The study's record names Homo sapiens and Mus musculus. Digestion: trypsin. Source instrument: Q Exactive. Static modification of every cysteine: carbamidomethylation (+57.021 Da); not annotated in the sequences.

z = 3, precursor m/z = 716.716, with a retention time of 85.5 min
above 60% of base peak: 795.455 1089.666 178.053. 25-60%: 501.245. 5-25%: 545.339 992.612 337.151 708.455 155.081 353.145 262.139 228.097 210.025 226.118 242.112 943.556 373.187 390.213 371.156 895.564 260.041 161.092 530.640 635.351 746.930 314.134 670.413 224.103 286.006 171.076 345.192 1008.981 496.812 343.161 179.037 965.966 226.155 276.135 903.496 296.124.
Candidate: STGPSEPGAFQPPPKPVIVDK
How sure: highly likely, 90%
Matched intensity: 67% | Backbone bonds with an ion: 8 of 20 | Taxon: Homo sapiens | Stretches of unproven order: S1-P4, S5-E6, G8-Q11, P14-K15, P16-V19, D20-K21
Explained peaks:
| m/z | ion |
|---|---|
| 795.455 | y15++ |
| 1089.666 | y10+ |
| 501.245 | internal PGAFQ |
| 545.339 | y10++ |
| 992.612 | y9+ |
| 155.081 | internal GP |
| 262.139 | y2+ |
| 228.097 | b3-H2O+ |
| 226.118 | internal QP |
| 242.112 | internal GPS |
| 373.187 | internal FQP |
| 371.156 | internal GPSE |
| 895.564 | y8+ |
| 161.092 | a2+ |
| 746.930 | y14++ |
| 314.134 | internal PSE |
| 670.413 | y6+ |
| 224.103 | internal GPS-H2O |
| 171.076 | b2-H2O+ |
| 496.812 | y9++ |
| 343.161 | b4+ |
| 226.155 | internal PK |
| 276.135 | internal FQ |
| 903.496 | y17++ |
| 296.124 | internal PSE-H2O |